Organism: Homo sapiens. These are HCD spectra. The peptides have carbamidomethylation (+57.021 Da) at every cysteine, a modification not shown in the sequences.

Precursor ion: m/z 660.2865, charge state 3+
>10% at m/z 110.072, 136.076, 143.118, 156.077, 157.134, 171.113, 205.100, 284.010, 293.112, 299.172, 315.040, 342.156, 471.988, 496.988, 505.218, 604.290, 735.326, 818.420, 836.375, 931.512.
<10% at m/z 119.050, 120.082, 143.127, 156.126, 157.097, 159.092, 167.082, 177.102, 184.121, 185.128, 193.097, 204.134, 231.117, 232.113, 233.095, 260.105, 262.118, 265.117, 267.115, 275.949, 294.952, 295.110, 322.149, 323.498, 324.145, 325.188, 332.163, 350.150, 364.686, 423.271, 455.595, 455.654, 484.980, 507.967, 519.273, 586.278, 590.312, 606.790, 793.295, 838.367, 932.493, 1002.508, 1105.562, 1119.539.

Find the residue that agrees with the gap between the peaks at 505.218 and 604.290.
gap=99.072; residue=valine (V); residue mass=99.068

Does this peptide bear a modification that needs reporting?
No.

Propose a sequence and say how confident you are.
GIQMYESNGYTMVYWH
Confidence in the match: confident, 99%
Also possible: -

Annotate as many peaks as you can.
mz,ion
156.077,y1 +H
342.156,y2 +W
505.218,y3 +Y
604.290,y4 +V
735.326,y5 +M
836.375,y6 +T
171.113,b2 +GI
299.172,b3 +Q
324.145,y2-H2O
586.278,y4-H2O
143.118,a2
205.100,internal TM-CO
231.117,internal MV
232.113,internal QM-CO
233.095,internal TM
260.105,internal QM
265.117,internal YT
267.115,internal MY-CO
293.112,internal YE
295.110,internal MY
332.163,internal TMV
350.150,internal YW
110.072,Imm-H
136.076,Imm-Y
159.092,Imm-W

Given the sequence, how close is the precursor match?
Expected m/z 660.2869; deviation -0.6 ppm.

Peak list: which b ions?
b2 and b3.